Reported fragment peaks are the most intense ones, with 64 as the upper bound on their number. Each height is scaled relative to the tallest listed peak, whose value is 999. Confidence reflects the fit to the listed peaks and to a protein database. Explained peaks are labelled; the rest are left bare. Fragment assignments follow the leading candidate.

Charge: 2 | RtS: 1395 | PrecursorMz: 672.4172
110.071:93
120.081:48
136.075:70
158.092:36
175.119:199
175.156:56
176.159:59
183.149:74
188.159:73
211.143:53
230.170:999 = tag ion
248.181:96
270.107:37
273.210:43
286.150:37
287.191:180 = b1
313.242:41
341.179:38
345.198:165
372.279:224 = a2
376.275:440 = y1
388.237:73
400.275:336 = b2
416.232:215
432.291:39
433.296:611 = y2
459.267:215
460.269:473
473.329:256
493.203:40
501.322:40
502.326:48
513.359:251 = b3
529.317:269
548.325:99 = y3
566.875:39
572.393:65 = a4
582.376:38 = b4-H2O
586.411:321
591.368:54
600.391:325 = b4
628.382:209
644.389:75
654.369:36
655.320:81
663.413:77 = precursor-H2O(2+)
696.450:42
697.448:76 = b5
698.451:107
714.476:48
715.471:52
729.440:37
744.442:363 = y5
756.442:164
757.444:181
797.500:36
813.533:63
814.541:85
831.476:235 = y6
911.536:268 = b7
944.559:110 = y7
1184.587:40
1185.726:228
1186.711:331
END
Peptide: (+229.16)-GILSPVDGK(+229.16) (near certain, 99%)
Calculated mass: 1342.8226 Da
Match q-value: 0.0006
Taxon: Gallus gallus
Order not fixed by the main ion series: none
Another precursor seems to contribute: (+229.16)-DALVQPLK(+229.16)/2 at m/z 671.43, with 416.232 [b2], 529.317 [b3], 586.411 [y3], 628.382 [b4], 756.442 [b5], 813.533 [y5]

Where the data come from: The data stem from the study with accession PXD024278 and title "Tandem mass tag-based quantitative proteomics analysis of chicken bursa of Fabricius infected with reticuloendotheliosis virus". Sample origin: Gallus gallus. Experimental condition: strain: specific-pathogen-free chicken; material: bursa of Fabricius; fraction: 5. Cleaved with trypsin. The instrument was Q Exactive Plus, and the fragmentation method was HCD.